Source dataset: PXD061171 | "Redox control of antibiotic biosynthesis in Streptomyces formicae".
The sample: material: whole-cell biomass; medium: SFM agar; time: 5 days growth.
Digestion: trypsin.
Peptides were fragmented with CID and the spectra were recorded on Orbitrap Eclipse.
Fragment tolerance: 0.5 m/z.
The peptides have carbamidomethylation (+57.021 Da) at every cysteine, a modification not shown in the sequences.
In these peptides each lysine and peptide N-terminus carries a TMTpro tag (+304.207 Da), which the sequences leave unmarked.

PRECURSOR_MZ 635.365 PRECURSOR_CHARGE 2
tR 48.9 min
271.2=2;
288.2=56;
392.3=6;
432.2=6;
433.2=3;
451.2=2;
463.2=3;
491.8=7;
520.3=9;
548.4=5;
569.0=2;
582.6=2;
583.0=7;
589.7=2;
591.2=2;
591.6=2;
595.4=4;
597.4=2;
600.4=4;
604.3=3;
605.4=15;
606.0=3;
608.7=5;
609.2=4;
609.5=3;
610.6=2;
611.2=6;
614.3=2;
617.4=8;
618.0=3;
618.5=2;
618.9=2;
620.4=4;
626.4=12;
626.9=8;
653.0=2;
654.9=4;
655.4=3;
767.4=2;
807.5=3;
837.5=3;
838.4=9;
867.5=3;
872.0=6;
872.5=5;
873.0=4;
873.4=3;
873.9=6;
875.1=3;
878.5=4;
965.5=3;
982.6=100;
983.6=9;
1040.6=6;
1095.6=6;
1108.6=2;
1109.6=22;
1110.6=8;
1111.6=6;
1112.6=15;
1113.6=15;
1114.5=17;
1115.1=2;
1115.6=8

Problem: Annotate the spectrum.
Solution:
y2	288.2
b1	392.3
b3	520.3
a4	605.4
y5-NH3	620.4
parent-H2O++	626.4
y7	807.5
b6	867.5
y8	878.5
b7	982.6
b7 iso1	983.6
b8	1095.6

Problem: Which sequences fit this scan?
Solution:
1. SAGLPHDLR 0.95

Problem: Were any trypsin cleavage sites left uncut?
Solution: No, none.